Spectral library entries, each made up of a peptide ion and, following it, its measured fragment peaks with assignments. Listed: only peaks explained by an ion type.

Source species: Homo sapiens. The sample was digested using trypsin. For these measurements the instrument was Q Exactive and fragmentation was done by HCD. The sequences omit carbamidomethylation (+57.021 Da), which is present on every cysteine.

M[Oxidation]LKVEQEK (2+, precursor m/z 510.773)
(101.107 37) K immonium / (102.055 28) E immonium / (129.102 999) y1-H2O / (130.086 228) y1-NH3 /
(147.113 428) y1 / (233.132 213) a2 / (258.144 66) y2-H2O / (261.127 39) b2 /
(276.156 73) y2 / (380.713 84) y6++ / (387.186 31) y3-NH3 / (478.772 234) precursor-CH4SO++ /
(488.291 31) b4 / (501.774 84) precursor-H2O++ / (502.268 142) precursor-NH3++ / (515.248 30) y4-H2O /
(533.257 81) y4 / (617.333 29) b5 / (632.322 253) y5 / (745.397 33) b6 /
(760.418 271) y6 / (873.500 29) y7 / (874.440 36) b7
Certainty: almost certain

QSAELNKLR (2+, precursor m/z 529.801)
(101.071 101) a1 / (102.055 136) E immonium / (158.092 42) y1-NH3 / (175.119 393) y1 /
(188.103 65) a2 / (198.087 117) b2-H2O / (199.071 50) b2-NH3 / (201.087 126) int. AE /
(216.097 69) b2 / (269.124 46) b3-H2O / (270.108 66) b3-NH3 / (288.203 126) y2 /
(322.216 41) y5++ / (377.732 73) y6-H2O++ / (398.166 55) b4-H2O / (399.150 104) b4-NH3 /
(416.297 108) y3 / (422.256 73) y7++ / (465.771 83) y8++ / (513.314 53) y4-NH3 /
(520.795 999) precursor-H2O++ / (521.290 685) precursor-NH3++ / (626.397 52) y5-NH3 / (643.423 362) y5 /
(772.466 263) y6 / (843.502 471) y7 / (930.535 205) y8
Certainty: almost certain

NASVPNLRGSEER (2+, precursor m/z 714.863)
(112.087 66) R-NH3 immonium / (158.092 168) a2 / (175.119 603) y1 / (186.087 359) b2 /
(245.123 47) a3 / (255.108 432) b3-H2O / (273.119 151) b3 / (287.134 33) y2-NH3 /
(304.161 850) y2 / (354.177 221) b4-H2O / (423.723 35) y7++ / (520.758 224) y9-NH3++ /
(529.272 223) y9++ / (577.257 147) y5 / (578.806 72) y10++ / (622.323 74) y11++ /
(657.844 50) y12++ / (705.856 342) precursor-H2O++ / (706.349 890) precursor-NH3++ / (829.413 36) y7-NH3 /
(852.466 77) b8 / (943.457 56) y8-NH3 / (996.514 34) b10 / (1040.510 999) y9-NH3 /
(1057.536 178) y9 / (1097.566 160) a11 / (1108.534 35) b11-NH3 / (1125.563 730) b11 /
(1139.578 81) y10-NH3 / (1226.610 223) y11-NH3 / (1254.605 322) b12
Certainty: almost certain

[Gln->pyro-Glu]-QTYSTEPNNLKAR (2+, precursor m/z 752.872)
(136.076 288) Y immonium / (175.119 165) y1 / (213.087 28) b2 / (246.156 79) y2 /
(348.155 32) a3 / (358.139 113) b3-H2O / (374.251 58) y3 / (376.150 113) b3 /
(406.740 127) y7++ / (435.187 34) a4 / (445.171 80) b4-H2O / (462.256 56) y8-H2O++ /
(463.181 70) b4 / (487.334 38) y4 / (521.784 34) y9++ / (546.219 84) b5-H2O /
(565.301 71) y10++ / (601.377 30) y5 / (675.260 35) b6-H2O / (715.420 41) y6 /
(743.865 59) precursor-H2O++ / (795.447 84) y7-NH3 / (812.472 999) y7 / (923.502 29) y8-H2O /
(941.513 199) y8 / (1042.562 146) y9 / (1129.593 94) y10
Certainty: almost certain